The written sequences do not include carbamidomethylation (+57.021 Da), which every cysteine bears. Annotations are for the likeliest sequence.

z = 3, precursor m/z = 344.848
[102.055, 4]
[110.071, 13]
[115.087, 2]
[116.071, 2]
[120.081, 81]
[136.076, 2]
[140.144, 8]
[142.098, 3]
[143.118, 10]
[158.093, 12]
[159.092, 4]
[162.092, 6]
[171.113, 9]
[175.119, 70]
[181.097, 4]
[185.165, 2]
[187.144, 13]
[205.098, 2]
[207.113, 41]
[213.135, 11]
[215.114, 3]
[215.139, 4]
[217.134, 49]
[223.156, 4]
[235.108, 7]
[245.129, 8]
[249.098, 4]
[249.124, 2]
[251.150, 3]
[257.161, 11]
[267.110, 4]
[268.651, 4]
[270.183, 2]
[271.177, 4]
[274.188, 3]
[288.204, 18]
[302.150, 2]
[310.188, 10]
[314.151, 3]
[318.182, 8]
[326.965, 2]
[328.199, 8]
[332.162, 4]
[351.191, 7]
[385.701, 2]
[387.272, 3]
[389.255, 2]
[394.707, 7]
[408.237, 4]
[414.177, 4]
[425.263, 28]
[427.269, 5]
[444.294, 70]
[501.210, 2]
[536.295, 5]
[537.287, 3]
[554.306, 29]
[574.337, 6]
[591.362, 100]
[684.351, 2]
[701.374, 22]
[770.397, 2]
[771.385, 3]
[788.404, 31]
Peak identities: 102.06 -> imm. E; 110.07 -> imm. H; 120.08 -> imm. F; 158.09 -> y1-NH3; 175.12 -> y1; 207.11 -> int FS-CO; 213.14 -> y3(2+); 217.13 -> a2; 223.16 -> int HI-CO; 235.11 -> int FS; 245.13 -> b2; 249.10 -> int EH-H2O; 251.15 -> int HI; 267.11 -> int EH; 268.65 -> y4-H2O(2+); 271.18 -> y2-NH3; 288.20 -> y2; 314.15 -> b3-H2O; 332.16 -> b3; 351.19 -> y5(2+); 385.70 -> y6-H2O(2+); 394.71 -> y6(2+); 408.24 -> y3-NH3; 414.18 -> int FEH; 425.26 -> y3; 501.21 -> int SFEH; 536.30 -> y4-H2O; 554.31 -> y4; 684.35 -> y5-NH3; 701.37 -> y5; 770.40 -> y6-H2O; 771.39 -> y6-NH3; 788.40 -> y6
Sequence: PFSFEHIR
Probability: 0.99
Modified residues: none; Chemical formula: C49H69N13O12; Theoretical neutral mass: 1031.5189 Da; Share of listed intensity explained: 61%; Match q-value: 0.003; Protein match: V-type proton ATPase 116 kDa subunit a 1 (ATP6V0A1, Q93050); Peptide ends: one end was not made by the enzyme

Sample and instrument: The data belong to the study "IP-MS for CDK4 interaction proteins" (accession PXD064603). In terms of species, the sample is from Homo sapiens. Conditions of this sample: strain: HEK-293T; material: cells; genotype: Flag empty vector; treatment: anti-Flag immunoprecipitation; time: 48 h after transfection; extract: Flag M2-agarose pull-down, SDS-PAGE. Digestion: trypsin. Acquired on Orbitrap Fusion Lumos with HCD.